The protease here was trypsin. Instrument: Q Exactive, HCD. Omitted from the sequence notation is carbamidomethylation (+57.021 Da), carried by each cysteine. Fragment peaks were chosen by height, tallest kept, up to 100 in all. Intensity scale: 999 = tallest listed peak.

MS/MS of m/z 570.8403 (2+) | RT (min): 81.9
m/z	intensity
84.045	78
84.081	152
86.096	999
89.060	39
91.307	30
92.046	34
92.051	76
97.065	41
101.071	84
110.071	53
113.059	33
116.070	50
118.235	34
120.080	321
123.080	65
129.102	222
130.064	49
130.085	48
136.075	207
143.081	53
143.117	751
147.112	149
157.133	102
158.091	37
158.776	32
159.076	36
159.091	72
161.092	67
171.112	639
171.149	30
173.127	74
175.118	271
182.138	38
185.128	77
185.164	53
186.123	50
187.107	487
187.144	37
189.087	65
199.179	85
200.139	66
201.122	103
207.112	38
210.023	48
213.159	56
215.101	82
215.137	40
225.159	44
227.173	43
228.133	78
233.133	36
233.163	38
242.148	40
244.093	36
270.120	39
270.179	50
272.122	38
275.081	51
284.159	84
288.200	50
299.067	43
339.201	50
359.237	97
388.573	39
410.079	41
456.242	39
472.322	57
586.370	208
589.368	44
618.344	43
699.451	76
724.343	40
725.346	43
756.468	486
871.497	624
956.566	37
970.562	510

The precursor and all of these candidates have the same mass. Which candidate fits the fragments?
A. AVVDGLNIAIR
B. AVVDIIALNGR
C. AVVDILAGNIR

A - AVVDGLNIAIR. b and y ion matches: 11 for A, 6 for B and 7 for C.

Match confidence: 99%
Peak annotations: {"imm L/I": 86.096, "a2": 143.117, "b2": 171.112, "y8": 871.497, "y9": 970.562, "int. VD-CO": 187.107, "y7": 756.468, "y1": 175.118, "y5": 586.370, "int. IA-CO": 157.133, "y3": 359.237, "int. VD": 215.101, "int. LN": 228.133, "int. IA": 185.128, "y6": 699.451, "int. LN-CO": 200.139, "y4": 472.322, "y2": 288.200, "b3": 270.179, "int. VDG": 272.122, "y1-NH3": 158.091}